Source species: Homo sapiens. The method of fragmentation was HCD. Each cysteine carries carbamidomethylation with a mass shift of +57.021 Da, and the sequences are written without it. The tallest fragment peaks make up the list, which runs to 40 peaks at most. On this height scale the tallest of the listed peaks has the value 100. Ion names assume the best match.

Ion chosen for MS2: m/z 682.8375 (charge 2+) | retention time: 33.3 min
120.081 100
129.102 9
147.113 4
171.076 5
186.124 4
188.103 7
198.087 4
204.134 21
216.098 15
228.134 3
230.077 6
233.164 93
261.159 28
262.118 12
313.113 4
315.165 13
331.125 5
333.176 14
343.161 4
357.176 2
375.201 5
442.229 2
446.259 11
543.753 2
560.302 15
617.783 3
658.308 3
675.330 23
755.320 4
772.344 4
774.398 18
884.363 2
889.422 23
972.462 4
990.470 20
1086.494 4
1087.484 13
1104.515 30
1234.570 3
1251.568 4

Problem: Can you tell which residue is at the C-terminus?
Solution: K (lysine).

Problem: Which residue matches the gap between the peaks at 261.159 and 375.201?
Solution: Measured gap 114.042 versus residue mass 114.043: a match to asparagine (N).

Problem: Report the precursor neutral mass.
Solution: Neutral mass = 2 × (m/z − 1.00728) = 1363.660 Da.

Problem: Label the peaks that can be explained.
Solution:
y1	147.11
y2	204.13
y3	333.18
y4	446.26
y5	560.30
y6	675.33
y7	774.40
y8	889.42
y9	990.47
y10	1104.52
b2	261.16
b3	375.20
y1-H2O	129.10
y2-H2O	186.12
y3-H2O	315.17
y6-NH3	658.31
y9-H2O	972.46
y10-H2O	1086.49
y10-NH3	1087.48
y10-H2O^2	543.75
y11-NH3^2	617.78
a2	233.16
int(NT-CO)	188.10
int(NT-H2O)	198.09
int(NT)	216.10
int(NL)	228.13
int(DN)	230.08
int(FN)	262.12
int(NTD-H2O)	313.11
int(NTD)	331.13
int(DNL)	343.16
int(NLE)	357.18
int(VDNL)	442.23
imm. F	120.08

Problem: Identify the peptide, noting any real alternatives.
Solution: LFNTDVDNLEGK, secure

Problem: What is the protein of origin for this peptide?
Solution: Pseudouridylate synthase 7 homolog (PUS7, Q96PZ0), residues 598 to 609.

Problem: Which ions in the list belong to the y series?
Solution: y1, y2, y3, y4, y5, y6, y7, y8, y9 and y10.

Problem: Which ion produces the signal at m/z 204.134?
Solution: Ion y2 is the peak at m/z 204.134: the last 2 residues (GK), charge 1+.